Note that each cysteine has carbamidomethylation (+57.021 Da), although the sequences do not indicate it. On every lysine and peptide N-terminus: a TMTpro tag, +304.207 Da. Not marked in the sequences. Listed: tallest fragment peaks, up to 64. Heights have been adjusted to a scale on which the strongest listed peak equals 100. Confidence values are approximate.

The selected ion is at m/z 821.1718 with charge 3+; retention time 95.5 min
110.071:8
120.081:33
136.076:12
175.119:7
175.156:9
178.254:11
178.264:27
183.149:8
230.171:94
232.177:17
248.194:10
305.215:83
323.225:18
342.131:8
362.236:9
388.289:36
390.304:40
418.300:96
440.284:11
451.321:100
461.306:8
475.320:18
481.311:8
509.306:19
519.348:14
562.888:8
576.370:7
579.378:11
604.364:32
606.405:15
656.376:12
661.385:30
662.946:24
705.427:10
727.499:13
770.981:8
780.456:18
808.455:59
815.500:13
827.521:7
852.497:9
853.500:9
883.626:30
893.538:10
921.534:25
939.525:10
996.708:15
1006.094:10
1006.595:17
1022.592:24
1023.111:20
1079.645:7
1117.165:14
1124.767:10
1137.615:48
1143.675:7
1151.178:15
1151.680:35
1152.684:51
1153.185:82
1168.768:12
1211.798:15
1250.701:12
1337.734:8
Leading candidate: IGEGFLTDLSQLKK (99%)
Formula: C94[13C]21H192N20[15N]6O31
Precursor mass error: +6.6 ppm
Bond coverage: 13 of 13
From protein: Glycogen phosphorylase, brain form (Pygb, Q8CI94)
Neutral mass: 2460.494 Da
Stretches of unproven order: none
Explained peaks: imm F 120.081, intact tag 305.215, a1+ 390.304, b1+ 418.300, y1+ 451.321, b2+ 475.320, y4++ 562.888, a3+ 576.370, b3+ 604.364, y5++ 606.405, b4+ 661.385, y6++ 662.946, y8++ 770.981, a5+ 780.456, b5+ 808.455, prec-NH3+++ 815.500, y9++ 827.521, y2+ 883.626, b6+ 921.534, y3+ 996.708, b13++ 1006.094, b13++ M+1 1006.595, b7+ 1022.592, y4+ 1124.767, b8+ 1137.615, y5+ 1211.798, b9+ 1250.701, b10+ 1337.734

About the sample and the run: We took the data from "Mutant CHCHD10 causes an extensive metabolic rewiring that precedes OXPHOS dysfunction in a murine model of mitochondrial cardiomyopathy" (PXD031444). The sample under study is from Mus musculus. Experimental condition: material: heart. Proteins were cut into peptides with trypsin. Run on Orbitrap Fusion Lumos, fragmented with HCD.